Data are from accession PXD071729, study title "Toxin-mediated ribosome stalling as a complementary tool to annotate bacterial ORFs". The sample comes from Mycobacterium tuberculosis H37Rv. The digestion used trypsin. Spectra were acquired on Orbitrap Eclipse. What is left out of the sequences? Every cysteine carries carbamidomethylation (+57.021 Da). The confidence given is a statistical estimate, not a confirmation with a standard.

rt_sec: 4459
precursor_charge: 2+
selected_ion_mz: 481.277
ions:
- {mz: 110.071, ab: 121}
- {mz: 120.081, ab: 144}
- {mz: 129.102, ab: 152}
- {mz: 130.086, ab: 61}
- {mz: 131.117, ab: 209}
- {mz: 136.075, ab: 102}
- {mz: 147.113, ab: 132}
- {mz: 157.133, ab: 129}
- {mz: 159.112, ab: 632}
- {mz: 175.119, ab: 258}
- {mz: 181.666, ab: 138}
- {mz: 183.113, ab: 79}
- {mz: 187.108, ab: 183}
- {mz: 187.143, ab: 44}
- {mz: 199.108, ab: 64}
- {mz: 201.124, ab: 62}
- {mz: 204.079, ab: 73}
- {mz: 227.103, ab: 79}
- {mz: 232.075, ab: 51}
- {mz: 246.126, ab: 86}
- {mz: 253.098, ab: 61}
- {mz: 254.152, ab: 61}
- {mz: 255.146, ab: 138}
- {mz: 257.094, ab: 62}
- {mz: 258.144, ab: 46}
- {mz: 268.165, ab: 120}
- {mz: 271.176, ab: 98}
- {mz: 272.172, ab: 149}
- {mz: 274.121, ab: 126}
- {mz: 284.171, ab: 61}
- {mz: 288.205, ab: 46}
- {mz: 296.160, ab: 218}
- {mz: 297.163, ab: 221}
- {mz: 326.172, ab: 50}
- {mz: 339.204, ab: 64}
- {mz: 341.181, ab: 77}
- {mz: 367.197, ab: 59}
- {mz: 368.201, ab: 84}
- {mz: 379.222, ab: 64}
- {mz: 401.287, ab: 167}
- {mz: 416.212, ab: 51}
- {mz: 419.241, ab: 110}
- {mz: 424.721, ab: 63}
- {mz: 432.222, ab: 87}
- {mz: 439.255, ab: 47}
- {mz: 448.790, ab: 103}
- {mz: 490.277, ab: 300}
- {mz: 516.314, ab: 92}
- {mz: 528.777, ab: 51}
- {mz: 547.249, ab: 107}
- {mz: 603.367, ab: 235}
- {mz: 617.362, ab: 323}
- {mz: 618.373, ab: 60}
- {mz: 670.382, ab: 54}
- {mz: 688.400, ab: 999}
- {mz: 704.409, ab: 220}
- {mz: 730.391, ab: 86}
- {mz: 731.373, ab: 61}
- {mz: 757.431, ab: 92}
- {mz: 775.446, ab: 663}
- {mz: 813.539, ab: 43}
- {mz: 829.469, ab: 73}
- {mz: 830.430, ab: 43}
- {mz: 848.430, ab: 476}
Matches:
1. SVATLAFPR: near certain
Elemental formula: C44H72N12O12 | Matched intensity: 36% | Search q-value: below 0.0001 | Source protein: Thymidylate kinase (tmk, P9WKE1) | Location: 30-38 | Protein's organism: Mycobacterium tuberculosis | Observed mass: 960.539 Da | Order not fixed by the main ion series: S1-V2
Assigned peaks:
120.081 → F immonium
159.112 → a2
175.119 → y1
187.108 → b2
255.146 → y2-17
258.144 → b3
272.172 → y2
341.181 → b4-18
379.222 → y7-18^2
419.241 → y3
490.277 → y4
603.367 → y5
704.409 → y6
757.431 → y7-18
775.446 → y7
Another precursor seems to contribute: LCATDLLR/2 at m/z 481.26, with b2 274.121, y2 288.205, y3 401.287, y4 516.314, y5 617.362, y6 688.400, y7 848.430